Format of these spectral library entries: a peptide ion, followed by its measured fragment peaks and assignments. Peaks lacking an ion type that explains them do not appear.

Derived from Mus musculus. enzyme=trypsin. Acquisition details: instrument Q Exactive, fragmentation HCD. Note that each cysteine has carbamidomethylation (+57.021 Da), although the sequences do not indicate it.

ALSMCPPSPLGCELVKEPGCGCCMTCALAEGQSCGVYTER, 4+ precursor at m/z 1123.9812
133.043;21 (C(cam) immonium)
157.133;13 (a_2)
175.119;26 (y_1)
185.129;16 (b_2)
186.087;7 (internal GQ)
201.087;11 (internal AE)
232.075;8 (internal CA)
254.150;15 (b_3-H2O)
272.160;24 (b_3)
282.145;10 (internal PPS)
304.161;16 (y_2)
333.122;6 (internal TCA)
345.159;15 (internal CAL)
379.109;11 (internal SMC)
385.190;15 (b_4-H2O)
403.200;12 (b_4)
405.209;52 (y_3)
492.283;9 (internal PPSPL)
535.234;11 (a_5)
545.220;20 (b_5-H2O)
563.231;34 (b_5)
568.272;100 (y_4)
667.342;7 (y_5)
724.361;48 (y_6)
844.369;12 (b_8)
884.391;45 (y_7)
971.424;76 (y_8)
1054.515;8 (b_10)
1099.486;23 (y_9)
1139.484;9 (y_10-NH3)
1156.507;90 (y_10)
1267.531;6 (y_11-H2O)
1285.550;62 (y_11)
1356.583;61 (y_12)
1400.608;6 (b_13)
1540.701;6 (y_14)
1612.757;11 (b_15)
1700.727;6 (y_15)
1801.787;6 (y_16)
Probability: 0.99

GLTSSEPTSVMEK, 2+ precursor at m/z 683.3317
130.086;5 (y_1-NH3)
143.118;58 (a_2)
147.113;12 (y_1)
161.092;10 (internal TS-CO)
171.076;18 (internal TS-H2O)
171.113;29 (b_2)
189.086;16 (internal TS)
199.071;3 (internal SE-H2O)
199.108;3 (internal PT)
215.139;4 (internal LT)
217.081;5 (internal SE)
254.150;11 (b_3-H2O)
258.144;5 (y_2-H2O)
272.160;17 (b_3)
276.155;7 (y_2)
341.182;9 (b_4-H2O)
385.207;5 (internal PTSV)
396.205;5 (y_7²⁺)
407.196;21 (y_3)
506.265;8 (y_4)
539.244;5 (y_10-NH3²⁺)
557.256;6 (b_6-H2O)
593.297;7 (y_5)
645.293;6 (internal PTSVME)
694.346;6 (y_6)
773.388;4 (y_7-H2O)
791.396;100 (y_7)
902.429;6 (y_8-H2O)
920.438;15 (y_8)
1007.469;33 (y_9)
1076.492;4 (y_10-H2O)
1094.505;26 (y_10)
1195.552;15 (y_11)
Probability: 0.99